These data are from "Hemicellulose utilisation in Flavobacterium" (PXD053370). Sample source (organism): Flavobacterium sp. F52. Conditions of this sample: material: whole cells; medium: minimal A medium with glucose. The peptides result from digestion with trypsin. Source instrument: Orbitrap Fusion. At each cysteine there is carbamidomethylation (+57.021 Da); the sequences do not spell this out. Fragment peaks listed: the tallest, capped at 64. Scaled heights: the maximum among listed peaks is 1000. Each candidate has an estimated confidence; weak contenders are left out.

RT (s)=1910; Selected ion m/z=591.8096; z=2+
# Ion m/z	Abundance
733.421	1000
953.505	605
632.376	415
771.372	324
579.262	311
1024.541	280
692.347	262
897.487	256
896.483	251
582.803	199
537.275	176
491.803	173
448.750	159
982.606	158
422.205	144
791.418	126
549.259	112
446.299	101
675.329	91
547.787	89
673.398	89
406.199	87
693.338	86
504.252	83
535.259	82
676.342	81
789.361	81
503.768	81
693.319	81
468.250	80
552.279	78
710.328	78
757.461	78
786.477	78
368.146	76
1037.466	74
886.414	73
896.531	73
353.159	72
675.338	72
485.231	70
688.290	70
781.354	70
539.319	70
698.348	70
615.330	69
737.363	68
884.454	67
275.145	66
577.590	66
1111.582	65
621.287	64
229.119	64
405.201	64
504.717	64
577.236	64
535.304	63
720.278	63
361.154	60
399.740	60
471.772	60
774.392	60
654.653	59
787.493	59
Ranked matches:
1) ASAGYTWSVLK (prob. 99%)
Mods: none | Formula: C55H83N13O16 | Precursor mass error: -2.9 ppm | Matched intensity: 42% | Bonds covered: 7 of 10 | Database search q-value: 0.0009
Fragment matches: {"733.421": "y6", "953.505": "y8", "632.376": "y5", "1024.541": "y9", "897.487": "y7 13C", "896.483": "y7", "582.803": "p-H2O++", "448.750": "y7++", "446.299": "y4", "503.768": "y9-H2O++", "468.250": "y8-H2O++", "1111.582": "y10"}